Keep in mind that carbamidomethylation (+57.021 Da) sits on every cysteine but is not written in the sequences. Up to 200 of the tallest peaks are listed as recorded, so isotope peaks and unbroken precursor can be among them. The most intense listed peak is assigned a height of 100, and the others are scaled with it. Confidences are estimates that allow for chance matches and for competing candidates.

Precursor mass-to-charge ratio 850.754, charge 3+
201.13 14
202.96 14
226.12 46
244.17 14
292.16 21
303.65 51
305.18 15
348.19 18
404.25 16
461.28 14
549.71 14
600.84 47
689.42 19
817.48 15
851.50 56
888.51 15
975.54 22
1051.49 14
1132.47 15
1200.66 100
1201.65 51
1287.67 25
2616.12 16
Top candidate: M[+15.9949]TNNTGNTNVSLSPQSAQATIVSAK
Chance of being right: 0.90
Modified residues: oxidation on M1
Calculated monoisotopic mass: 2549.2391 Da
Explained intensity: 63%
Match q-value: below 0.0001
From protein: DUF4097 family beta strand repeat protein (IGS65_000250, A0AAX1K2D8)
Precursor neutral mass: 2549.240 Da
Stretches of unproven order: M1-L12, P14-Q15, A19-I21, S23-K25
Peak annotations:
  201.13 y2-NH3
  226.12 internal PQ
  305.18 y3
  404.25 y4
  600.84 y12++
  689.42 y7
  817.48 y8
  888.51 y9
  975.54 y10
  1132.47 b11-H2O
  1200.66 y12
  1201.65 y12 13C
  1287.67 y13

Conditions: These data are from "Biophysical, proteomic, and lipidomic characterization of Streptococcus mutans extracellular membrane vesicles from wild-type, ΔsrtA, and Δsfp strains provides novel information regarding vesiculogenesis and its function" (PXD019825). The analysed material came from Streptococcus mutans serotype C. Conditions of this sample: material: cytoplasmic membrane; medium: Terleckyj defined medium; genotype: srtA deletion. The proteins had been digested by trypsin. Run on Q Exactive HF.